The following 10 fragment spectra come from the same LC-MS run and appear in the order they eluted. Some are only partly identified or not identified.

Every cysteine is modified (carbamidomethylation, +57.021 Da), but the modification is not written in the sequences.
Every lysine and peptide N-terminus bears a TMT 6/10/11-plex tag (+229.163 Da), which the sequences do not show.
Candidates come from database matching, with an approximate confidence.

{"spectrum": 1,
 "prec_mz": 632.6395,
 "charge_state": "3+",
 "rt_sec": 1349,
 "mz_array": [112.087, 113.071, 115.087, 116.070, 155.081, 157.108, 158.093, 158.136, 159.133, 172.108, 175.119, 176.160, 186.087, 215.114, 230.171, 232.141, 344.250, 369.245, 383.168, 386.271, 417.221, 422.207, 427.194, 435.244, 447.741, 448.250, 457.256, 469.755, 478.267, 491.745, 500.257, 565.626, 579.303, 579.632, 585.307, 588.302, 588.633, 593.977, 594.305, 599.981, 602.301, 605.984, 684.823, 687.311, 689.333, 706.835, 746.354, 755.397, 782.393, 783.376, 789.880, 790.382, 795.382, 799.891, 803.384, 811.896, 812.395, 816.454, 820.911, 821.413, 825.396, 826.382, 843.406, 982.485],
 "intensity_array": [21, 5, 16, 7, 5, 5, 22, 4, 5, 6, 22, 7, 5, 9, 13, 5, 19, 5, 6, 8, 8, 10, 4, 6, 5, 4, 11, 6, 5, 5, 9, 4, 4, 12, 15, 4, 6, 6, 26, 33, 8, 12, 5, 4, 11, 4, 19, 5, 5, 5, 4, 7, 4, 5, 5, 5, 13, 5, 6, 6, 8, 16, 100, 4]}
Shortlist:
* RTS[Phospho]NERPGSGQGQGR, 55%
* RT[Phospho]SNERPGSGQGQGR, 45%
The doubt is over which residue is modified.
Protein: Smad nuclear-interacting protein 1 (SNIP1, Q8TAD8)
Organism: Homo sapiens
Peak identities under the best match:
- y9, 843.41
- precursor-H3PO4³⁺, 599.98
- y1, 175.12
- y1-NH3, 158.09
- imm. R-NH3, 112.09
- y8, 746.35
- y9-NH3, 826.38
- whole tag, 230.17
- y7, 689.33
- y9²⁺, 422.21
- y2-NH3, 215.11
- y10²⁺, 500.26
- y4, 417.22
- b1, 386.27
- y6, 602.30
- y9-H2O, 825.40
- y2, 232.14
- internal-GQ, 186.09
- y10-NH3²⁺, 491.75
- internal-PG, 155.08
- b6-H3PO4²⁺, 478.27
- y1-H2O, 157.11
- y10-NH3, 982.49
- y14-H3PO4²⁺, 706.84
- internal-PGSGQ, 427.19

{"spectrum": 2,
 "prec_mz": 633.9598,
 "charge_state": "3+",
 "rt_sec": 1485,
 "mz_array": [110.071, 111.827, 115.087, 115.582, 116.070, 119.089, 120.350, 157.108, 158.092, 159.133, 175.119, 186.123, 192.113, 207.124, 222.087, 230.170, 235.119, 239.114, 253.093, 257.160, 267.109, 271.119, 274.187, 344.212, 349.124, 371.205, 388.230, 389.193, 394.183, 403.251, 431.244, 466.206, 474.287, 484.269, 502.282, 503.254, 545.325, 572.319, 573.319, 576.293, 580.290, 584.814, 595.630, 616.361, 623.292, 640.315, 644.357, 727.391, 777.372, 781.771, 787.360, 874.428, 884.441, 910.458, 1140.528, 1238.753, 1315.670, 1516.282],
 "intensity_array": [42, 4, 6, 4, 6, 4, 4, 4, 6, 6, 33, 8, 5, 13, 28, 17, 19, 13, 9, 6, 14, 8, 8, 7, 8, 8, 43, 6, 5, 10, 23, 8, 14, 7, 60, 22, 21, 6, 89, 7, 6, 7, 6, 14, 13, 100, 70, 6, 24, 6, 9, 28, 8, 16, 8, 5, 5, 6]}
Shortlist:
* GGSAAATS[Phospho]NPHHDNVR, 70%
* GGSAAAT[Phospho]SNPHHDNVR, 30%
The doubt is over which residue is modified.
Protein: Mitochondrial fission factor (MFF, Q9GZY8)
Organism: Homo sapiens
Peak identities under the best match:
- y5, 640.32
- b5, 573.32
- b6, 644.36
- b4, 502.28
- y3, 388.23
- imm. H, 110.07
- y1, 175.12
- y7, 874.43
- y6, 777.37
- b3, 431.24
- y4, 503.25
- a5, 545.33
- internal-PH, 235.12
- whole tag, 230.17
- a4, 474.29
- a6, 616.36
- internal-PH-CO, 207.12
- y5-NH3, 623.29
- a3, 403.25
- internal-HD, 253.09
- y2, 274.19
- internal-HDNV, 466.21
- y3-NH3, 371.21
- b4-H2O, 484.27
- b2, 344.21
- y2-NH3, 257.16
- b7-H2O, 727.39
- y6²⁺, 389.19
- y1-NH3, 158.09
- y1-H2O, 157.11

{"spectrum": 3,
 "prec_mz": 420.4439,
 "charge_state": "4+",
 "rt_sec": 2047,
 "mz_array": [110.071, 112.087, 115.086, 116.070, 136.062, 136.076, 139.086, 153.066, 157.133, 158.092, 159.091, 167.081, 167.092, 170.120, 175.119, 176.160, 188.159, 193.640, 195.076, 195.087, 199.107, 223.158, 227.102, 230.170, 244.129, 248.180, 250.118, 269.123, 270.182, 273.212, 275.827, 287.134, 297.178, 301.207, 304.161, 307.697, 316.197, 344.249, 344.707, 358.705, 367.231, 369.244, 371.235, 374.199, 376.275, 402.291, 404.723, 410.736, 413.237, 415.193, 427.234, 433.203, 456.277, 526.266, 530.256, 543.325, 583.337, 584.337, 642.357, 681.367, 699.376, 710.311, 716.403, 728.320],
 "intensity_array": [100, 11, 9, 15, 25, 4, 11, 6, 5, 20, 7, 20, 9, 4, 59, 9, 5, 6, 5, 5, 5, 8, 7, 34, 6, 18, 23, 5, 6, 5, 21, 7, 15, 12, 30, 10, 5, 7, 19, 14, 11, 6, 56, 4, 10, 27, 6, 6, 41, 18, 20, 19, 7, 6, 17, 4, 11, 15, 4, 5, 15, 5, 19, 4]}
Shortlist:
* RSWGHES[Phospho]PEER, 99%
Matched intensity: 48%
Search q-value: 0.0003
Protein: G patch domain-containing protein 8 (GPATCH8, Q9UKJ3)
Organism: Homo sapiens
Peak identities:
- imm. H, 110.07
- y1, 175.12
- whole tag, 230.17
- y2, 304.16
- y1-NH3, 158.09
- b5²⁺, 427.23
- y3, 433.20
- b4, 716.40
- y3-H2O, 415.19
- y4, 530.26
- b4-NH3, 699.38
- b4²⁺, 358.71
- imm. R-NH3, 112.09
- internal-GH-CO, 167.09
- internal-PE, 227.10
- b2-NH3, 456.28
- imm. W, 159.09
- y2-NH3, 287.13
- b7-H3PO4²⁺, 526.27
- b1²⁺, 193.64
- internal-GH, 195.09
- internal-PE-CO, 199.11
- b3-NH3, 642.36
- y6-H3PO4, 728.32

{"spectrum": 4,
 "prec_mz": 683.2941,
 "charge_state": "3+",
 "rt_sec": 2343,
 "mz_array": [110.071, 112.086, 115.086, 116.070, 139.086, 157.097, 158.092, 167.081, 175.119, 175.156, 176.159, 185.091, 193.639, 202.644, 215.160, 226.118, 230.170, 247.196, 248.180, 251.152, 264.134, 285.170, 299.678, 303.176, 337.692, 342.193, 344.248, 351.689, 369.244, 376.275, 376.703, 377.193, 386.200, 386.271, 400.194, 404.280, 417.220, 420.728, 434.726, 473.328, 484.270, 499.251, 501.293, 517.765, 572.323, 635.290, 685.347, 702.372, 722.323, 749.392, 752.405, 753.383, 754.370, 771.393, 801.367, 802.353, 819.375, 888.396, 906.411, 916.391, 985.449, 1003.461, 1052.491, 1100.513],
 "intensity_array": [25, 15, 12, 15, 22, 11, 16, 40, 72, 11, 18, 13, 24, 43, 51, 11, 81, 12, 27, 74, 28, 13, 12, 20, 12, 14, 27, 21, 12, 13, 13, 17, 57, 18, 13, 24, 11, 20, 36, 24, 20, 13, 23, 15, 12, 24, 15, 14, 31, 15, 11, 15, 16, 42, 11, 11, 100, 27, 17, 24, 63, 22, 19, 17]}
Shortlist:
* RNS[Phospho]NS[Phospho]PPSPSSMNQR, 99%
Matched intensity: 40%
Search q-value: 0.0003
Protein: Interferon regulatory factor 2-binding protein 2 (IRF2BP2, Q7Z5L9)
Organism: Homo sapiens
Peak identities:
- y7, 819.38
- whole tag, 230.17
- y1, 175.12
- y9-H2O, 985.45
- y6, 722.32
- y8-H2O, 888.40
- b1²⁺, 193.64
- y5, 635.29
- y9, 1003.46
- y2, 303.18
- b1, 386.27
- y10, 1100.51
- y8, 906.41
- y1-NH3, 158.09
- imm. R-NH3, 112.09
- b4-H3PO4²⁺, 342.19
- y3-NH3, 400.19
- b3-H3PO4²⁺, 285.17
- y7-H2O, 801.37
- y3, 417.22
- y7-NH3, 802.35

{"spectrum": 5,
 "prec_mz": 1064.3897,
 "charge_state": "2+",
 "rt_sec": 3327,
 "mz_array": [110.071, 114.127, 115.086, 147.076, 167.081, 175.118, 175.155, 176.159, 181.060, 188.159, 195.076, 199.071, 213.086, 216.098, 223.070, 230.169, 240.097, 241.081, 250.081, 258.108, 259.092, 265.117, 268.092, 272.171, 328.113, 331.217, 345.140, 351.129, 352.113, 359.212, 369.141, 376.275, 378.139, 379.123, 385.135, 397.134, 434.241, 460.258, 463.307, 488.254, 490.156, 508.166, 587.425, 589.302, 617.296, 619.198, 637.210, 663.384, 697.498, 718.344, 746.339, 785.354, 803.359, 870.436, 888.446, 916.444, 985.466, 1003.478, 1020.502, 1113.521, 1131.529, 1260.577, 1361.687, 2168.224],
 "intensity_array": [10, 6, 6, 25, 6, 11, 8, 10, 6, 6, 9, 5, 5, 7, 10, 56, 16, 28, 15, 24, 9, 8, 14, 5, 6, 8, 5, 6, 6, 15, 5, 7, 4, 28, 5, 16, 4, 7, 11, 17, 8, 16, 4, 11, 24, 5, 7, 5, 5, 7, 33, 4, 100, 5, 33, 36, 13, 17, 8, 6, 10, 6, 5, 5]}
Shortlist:
* EEEEGISQES[Phospho]S[Phospho]EEEQ, 99%
Matched intensity: 57%
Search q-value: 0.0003
Protein: High mobility group protein HMG-I/HMG-Y (HMGA1, P17096)
Organism: Homo sapiens
Peak identities:
- b5, 803.36
- whole tag, 230.17
- b6, 916.44
- a6, 888.45
- b4, 746.34
- y1, 147.08
- y2-H2O, 258.11
- b3, 617.30
- b2, 488.25
- b7, 1003.48
- b1, 359.21
- b7-H2O, 985.47
- a3, 589.30
- b8, 1131.53
- y2-NH3, 259.09
- a1, 331.22
- a4, 718.34
- internal-SQ, 216.10
- a2, 460.26
- b8-H2O, 1113.52
- b9, 1260.58
- internal-SQE, 345.14
- b5-H2O, 785.35

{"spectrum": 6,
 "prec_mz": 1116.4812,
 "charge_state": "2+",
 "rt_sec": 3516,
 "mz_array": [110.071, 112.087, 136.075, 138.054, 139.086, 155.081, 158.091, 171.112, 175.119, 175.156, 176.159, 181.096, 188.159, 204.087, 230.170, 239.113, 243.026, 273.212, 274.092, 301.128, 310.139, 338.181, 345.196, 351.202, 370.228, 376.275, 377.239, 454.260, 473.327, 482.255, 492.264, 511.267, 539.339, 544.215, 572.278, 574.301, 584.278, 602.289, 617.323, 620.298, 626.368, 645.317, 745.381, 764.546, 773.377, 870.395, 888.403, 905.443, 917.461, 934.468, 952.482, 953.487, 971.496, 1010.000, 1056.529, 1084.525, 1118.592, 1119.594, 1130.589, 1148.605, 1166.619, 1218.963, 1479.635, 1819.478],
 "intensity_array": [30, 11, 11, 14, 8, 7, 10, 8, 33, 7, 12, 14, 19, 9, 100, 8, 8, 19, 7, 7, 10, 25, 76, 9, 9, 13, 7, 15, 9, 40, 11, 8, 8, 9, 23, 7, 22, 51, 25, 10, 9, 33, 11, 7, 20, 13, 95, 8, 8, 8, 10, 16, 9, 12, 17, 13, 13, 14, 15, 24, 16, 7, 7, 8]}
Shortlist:
* DHYQDPVPGIT[Phospho]PSSSS[Phospho]R, 35%
* DHYQDPVPGIT[Phospho]PS[Phospho]SSSR, 25%
* DHYQDPVPGIT[Phospho]PSS[Phospho]SSR, 20%
* DHYQDPVPGIT[Phospho]PSSS[Phospho]SR, 15%
The doubt is over which residue is modified.
Protein: Transcription elongation factor SPT6 (SUPT6H, Q7KZ85)
Organism: Homo sapiens
Peak identities under the best match:
- whole tag, 230.17
- b5, 888.40
- b1, 345.20
- y6-H3PO4, 602.29
- b2, 482.26
- y1, 175.12
- b3, 645.32
- imm. H, 110.07
- a3, 617.32
- b4, 773.38
- a7, 1056.53
- a2, 454.26
- b5-H2O, 870.40
- b7, 1084.53
- imm. Y, 136.08
- a4, 745.38
- imm. R-NH3, 112.09
- y1-NH3, 158.09
- internal-PVPG, 351.20
- internal-HYQD, 544.22
- internal-GI, 171.11
- internal-HY, 301.13
- internal-PG, 155.08

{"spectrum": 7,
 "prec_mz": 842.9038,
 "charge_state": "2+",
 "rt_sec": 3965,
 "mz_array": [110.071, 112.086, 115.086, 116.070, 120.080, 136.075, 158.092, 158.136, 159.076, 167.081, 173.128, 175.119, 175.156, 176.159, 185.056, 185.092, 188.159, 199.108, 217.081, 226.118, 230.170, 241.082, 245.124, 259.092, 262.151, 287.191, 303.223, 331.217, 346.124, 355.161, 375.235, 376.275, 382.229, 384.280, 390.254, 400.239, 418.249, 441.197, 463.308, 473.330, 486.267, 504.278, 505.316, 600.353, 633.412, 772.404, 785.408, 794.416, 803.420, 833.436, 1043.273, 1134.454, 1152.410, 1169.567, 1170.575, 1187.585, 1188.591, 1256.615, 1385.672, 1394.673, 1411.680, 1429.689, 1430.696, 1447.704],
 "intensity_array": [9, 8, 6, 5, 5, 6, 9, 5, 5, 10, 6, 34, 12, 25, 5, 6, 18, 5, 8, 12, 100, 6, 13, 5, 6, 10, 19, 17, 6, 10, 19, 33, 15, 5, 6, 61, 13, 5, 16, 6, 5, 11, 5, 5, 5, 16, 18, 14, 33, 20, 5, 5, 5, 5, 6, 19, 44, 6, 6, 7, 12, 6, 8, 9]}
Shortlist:
* TS[Phospho]PQELSEELSR, 75%
* TSPQELS[Phospho]EELSR, 20%
The doubt is over which residue is modified.
Protein: E3 ubiquitin-protein ligase NEDD4-like (NEDD4L, Q96PU5)
Organism: Homo sapiens
Peak identities under the best match:
- whole tag, 230.17
- b2-H3PO4, 400.24
- y1, 175.12
- y7, 833.44
- y10, 1187.59
- y3, 375.24
- a1, 303.22
- b1, 331.22
- y2-NH3, 245.12
- y4, 504.28
- internal-PQE, 355.16
- y1-NH3, 158.09
- imm. R-NH3, 112.09
- y11-H3PO4, 1256.62
- internal-SEE, 346.12
- y2, 262.15
- y4-H2O, 486.27

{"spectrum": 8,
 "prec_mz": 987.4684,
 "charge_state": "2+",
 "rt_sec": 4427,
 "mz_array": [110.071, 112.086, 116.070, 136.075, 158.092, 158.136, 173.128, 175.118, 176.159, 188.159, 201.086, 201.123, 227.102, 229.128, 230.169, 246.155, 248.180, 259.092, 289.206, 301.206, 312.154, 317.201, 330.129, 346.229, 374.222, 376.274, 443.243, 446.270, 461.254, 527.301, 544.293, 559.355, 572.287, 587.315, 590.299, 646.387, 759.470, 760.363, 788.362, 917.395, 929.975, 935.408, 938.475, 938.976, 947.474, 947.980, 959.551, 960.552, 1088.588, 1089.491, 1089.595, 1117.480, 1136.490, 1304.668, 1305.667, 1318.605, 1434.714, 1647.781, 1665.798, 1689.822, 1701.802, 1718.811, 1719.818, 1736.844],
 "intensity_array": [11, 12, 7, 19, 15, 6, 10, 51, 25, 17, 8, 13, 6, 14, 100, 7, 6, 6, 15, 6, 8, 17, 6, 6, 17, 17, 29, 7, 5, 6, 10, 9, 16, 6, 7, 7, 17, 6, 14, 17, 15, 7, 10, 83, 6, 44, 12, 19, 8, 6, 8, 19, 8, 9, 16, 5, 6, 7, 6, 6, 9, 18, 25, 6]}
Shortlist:
* SGSES[Phospho]EEAELSLSLAR, 80%
* SGS[Phospho]ESEEAELSLSLAR, 20%
The doubt is over which residue is modified.
Protein: LysM and putative peptidoglycan-binding domain-containing protein 2 (LYSMD2, Q8IV50)
Organism: Homo sapiens
Peak identities under the best match:
- whole tag, 230.17
- y1, 175.12
- b3-H2O, 443.24
- b9-H3PO4, 1117.48
- b1, 317.20
- b2, 374.22
- y7, 759.47
- b7-H3PO4, 917.40
- b4-H2O, 572.29
- a1, 289.21
- y1-NH3, 158.09
- b6-H3PO4, 788.36
- y2-NH3, 229.13
- imm. R-NH3, 112.09
- y9, 959.55
- precursor-H3PO4²⁺, 938.48
- y5, 559.36
- y10 M+1, 1089.60
- y10, 1088.59
- y2, 246.16
- y4, 446.27
- y6, 646.39
- b4, 590.30
- a2, 346.23
- internal-EEA, 330.13
- b3, 461.25

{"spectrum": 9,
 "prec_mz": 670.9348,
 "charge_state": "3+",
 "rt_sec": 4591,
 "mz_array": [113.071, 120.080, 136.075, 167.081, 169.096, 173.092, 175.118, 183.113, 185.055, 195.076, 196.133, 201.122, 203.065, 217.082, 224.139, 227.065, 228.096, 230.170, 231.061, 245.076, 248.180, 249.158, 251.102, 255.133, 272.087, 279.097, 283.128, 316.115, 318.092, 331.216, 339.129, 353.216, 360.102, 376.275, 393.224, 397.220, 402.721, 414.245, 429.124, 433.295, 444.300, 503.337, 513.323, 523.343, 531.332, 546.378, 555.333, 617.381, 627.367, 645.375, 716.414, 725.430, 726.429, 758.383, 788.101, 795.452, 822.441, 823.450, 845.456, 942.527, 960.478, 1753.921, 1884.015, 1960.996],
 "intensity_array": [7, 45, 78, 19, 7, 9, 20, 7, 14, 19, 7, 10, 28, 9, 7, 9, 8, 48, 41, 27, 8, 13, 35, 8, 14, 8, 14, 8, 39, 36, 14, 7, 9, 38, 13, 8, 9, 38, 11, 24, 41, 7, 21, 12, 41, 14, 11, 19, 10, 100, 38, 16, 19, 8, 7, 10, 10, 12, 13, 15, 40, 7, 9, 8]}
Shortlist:
* TLSNAEDYLDDEDS[Phospho]D, 95%
Matched intensity: 46%
Protein: Osteoclast-stimulating factor 1 (OSTF1, Q92882)
Organism: Homo sapiens
Peak identities:
- b4, 645.38
- imm. Y, 136.08
- whole tag, 230.17
- b3, 531.33
- b2, 444.30
- b7, 960.48
- y3-H3PO4, 318.09
- b5, 716.41
- b1, 331.22
- y2-H3PO4, 203.07
- b3-H2O, 513.32
- a4, 617.38
- b6, 845.46
- b4-H2O, 627.37
- internal-DDE, 360.10
- internal-AED, 316.12
- a3, 503.34

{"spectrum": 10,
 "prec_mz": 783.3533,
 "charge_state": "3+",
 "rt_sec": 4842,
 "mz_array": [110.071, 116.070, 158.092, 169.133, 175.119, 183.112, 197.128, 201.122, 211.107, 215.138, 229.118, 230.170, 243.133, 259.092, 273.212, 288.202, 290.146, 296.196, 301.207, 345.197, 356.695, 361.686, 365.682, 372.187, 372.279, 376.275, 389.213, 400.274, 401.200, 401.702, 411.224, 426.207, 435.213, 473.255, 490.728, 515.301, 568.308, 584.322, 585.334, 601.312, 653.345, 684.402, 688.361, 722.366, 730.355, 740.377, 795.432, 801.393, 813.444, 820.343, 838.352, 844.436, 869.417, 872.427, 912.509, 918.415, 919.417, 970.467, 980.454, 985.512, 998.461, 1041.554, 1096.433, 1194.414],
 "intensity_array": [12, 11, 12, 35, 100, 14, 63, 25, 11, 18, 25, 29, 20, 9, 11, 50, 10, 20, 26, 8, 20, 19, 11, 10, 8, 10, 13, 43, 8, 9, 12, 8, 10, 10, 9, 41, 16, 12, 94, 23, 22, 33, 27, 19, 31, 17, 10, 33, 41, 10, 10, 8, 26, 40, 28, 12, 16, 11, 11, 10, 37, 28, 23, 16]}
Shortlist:
* AVDS[Phospho]SS[Phospho]EEIEVEVPVVDR, 45%
* AVDS[Phospho]S[Phospho]SEEIEVEVPVVDR, 35%
* AVDSS[Phospho]S[Phospho]EEIEVEVPVVDR, 20%
The doubt is over which residue is modified.
Protein: Soluble lamin-associated protein of 75 kDa (FAM169A, Q9Y6X4)
Organism: Homo sapiens
Peak identities under the best match:
- y1, 175.12
- y5, 585.33
- internal-VP, 197.13
- b2, 400.27
- y7, 813.44
- b3, 515.30
- internal-VP-CO, 169.13
- y6, 684.40
- whole tag, 230.17
- y8, 912.51
- y9, 1041.55
- b1, 301.21
- internal-EV-CO, 201.12
- internal-EV, 229.12
- b8-H3PO4, 1096.43
- internal-VPV, 296.20
- internal-EI, 243.13
- internal-EI-CO, 215.14
- y5-NH3, 568.31
- b8, 1194.41
- y3, 389.21
- b4-H3PO4, 584.32
- internal-PVVD, 411.22
- y1-NH3, 158.09
- a1, 273.21
- internal-EV-H2O, 211.11
- y2, 290.15
- y7-H2O, 795.43
- b6-H3PO4, 838.35
- y3-NH3, 372.19
- internal-EE, 259.09
- a2, 372.28

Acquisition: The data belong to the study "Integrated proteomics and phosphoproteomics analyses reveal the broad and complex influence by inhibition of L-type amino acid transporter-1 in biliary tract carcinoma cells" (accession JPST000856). The analysed material came from Homo sapiens. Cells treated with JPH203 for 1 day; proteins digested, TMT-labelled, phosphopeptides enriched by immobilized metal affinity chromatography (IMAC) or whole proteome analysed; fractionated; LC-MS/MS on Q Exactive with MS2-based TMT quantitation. Sample details: strain: KKU-100; material: biliary tract cancer cells; extract: IMAC phosphopeptide enrichment. The digestion used trypsin. The mass spectrometer was Q Exactive.